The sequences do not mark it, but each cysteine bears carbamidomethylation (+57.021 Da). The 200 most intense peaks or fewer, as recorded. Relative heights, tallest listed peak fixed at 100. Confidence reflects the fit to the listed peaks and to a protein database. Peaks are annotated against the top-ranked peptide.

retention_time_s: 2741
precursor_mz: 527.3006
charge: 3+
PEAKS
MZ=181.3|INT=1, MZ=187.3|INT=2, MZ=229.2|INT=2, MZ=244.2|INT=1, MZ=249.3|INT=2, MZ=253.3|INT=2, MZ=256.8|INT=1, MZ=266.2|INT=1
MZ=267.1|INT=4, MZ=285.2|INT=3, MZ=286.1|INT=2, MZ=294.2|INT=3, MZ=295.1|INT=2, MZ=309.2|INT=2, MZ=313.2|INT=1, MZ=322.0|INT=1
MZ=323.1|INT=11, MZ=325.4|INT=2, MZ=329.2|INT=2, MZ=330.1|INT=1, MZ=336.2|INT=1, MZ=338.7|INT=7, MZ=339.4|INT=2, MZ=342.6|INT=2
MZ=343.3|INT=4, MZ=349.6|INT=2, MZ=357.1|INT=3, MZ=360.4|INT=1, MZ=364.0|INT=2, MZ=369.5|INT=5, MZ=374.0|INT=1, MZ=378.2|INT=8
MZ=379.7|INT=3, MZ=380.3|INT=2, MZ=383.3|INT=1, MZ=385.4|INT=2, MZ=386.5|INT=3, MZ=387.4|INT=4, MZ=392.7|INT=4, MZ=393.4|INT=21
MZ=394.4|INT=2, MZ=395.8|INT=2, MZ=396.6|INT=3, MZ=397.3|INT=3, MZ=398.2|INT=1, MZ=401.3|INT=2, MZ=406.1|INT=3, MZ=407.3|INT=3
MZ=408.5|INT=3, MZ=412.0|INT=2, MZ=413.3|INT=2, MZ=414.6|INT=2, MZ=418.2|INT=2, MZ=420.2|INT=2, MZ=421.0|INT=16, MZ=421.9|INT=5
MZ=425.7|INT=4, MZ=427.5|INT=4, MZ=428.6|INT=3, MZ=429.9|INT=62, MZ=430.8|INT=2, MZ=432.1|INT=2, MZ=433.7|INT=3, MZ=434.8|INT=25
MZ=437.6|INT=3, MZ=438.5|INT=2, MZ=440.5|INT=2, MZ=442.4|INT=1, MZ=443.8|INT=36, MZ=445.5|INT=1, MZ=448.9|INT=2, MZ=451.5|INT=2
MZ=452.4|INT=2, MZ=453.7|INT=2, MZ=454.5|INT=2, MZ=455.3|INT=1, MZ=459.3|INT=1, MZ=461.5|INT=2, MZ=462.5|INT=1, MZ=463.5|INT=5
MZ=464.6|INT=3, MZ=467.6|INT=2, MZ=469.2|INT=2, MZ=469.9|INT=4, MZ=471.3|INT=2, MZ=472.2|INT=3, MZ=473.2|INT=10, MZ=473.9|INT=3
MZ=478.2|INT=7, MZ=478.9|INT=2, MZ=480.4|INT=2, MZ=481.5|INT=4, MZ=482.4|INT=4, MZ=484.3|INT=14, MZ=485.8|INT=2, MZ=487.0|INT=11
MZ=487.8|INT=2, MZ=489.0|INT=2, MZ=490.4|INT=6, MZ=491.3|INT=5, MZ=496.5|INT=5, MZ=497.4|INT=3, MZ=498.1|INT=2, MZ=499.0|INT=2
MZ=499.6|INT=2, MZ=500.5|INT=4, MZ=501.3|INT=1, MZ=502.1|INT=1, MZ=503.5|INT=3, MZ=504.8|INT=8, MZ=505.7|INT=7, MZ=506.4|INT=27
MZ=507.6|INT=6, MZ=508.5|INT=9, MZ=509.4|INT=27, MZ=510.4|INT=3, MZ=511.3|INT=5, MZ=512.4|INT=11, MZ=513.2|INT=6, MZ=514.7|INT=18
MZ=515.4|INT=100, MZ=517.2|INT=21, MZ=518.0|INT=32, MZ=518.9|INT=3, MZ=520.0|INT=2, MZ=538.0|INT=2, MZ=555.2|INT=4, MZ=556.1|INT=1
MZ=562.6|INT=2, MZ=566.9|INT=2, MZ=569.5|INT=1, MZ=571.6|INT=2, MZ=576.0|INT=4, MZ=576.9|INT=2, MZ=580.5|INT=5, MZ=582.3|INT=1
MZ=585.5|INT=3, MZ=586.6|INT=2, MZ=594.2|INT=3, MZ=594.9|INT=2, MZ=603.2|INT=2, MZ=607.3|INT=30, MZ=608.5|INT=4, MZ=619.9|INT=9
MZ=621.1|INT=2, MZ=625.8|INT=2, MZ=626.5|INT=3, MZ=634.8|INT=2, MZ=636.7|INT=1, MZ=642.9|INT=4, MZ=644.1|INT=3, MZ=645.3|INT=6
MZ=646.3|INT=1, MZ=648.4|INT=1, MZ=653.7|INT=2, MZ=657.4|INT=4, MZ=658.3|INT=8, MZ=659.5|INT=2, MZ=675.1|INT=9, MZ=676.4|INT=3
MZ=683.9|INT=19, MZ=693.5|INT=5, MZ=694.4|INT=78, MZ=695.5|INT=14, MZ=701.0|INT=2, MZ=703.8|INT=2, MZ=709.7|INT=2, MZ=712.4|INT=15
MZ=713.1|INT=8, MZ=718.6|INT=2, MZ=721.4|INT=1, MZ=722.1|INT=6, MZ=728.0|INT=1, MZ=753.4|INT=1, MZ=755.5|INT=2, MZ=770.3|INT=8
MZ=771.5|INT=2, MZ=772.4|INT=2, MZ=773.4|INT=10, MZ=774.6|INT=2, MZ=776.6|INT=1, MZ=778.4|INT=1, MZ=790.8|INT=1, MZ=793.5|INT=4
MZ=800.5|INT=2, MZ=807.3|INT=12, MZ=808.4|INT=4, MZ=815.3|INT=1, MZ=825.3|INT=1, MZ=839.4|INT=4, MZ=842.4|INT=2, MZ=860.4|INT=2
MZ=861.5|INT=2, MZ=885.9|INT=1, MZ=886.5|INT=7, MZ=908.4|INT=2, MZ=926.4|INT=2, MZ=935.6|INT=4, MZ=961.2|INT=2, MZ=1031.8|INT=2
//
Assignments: y2 = 294.2 | y3 = 393.4 | y4 = 506.4 | y5 = 607.3 | y6 = 694.4 | y7 = 807.3 | y9 = 935.6 | b2 = 267.1 | b5 = 645.3 | b5++ = 323.1 | b7 = 773.4 | b8 = 886.5 | b8++ = 443.8 | b12+++ = 429.9 | b4-H2O = 512.4 | b7-H2O++ = 378.2 | b8-H2O++ = 434.8 | y3 M+1 = 394.4 | b5 M+1 = 646.3 | y6 M+1 = 695.5 | b7 M+1 = 774.6 | y7 M+1 = 808.4
Putative peptide: HEK[+6.0201]EDGAISTIVLR[+6.0201]
Posterior probability: 99%
Calculated monoisotopic mass: 1578.8768 Da; Precursor mass error: +2.0 ppm; Matched intensity: 34%; Bonds covered: 8 of 13; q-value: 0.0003; Observed mass: 1578.880 Da; Order not fixed by the main ion series: H1-E2, K3-D5, G6-A7, L13-R14

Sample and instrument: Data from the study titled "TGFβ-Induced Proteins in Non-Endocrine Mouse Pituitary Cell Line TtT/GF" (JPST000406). This one is from Mus musculus. Sample details: strain: TtT/GF; material: cultured cells; silac mix: vehicle (light) and TGFβ (heavy); fraction: fraction 7. Protein cleavage by trypsin. Acquisition was done on LTQ Orbitrap. Low-resolution MS/MS; allow 0.5 m/z on fragment masses.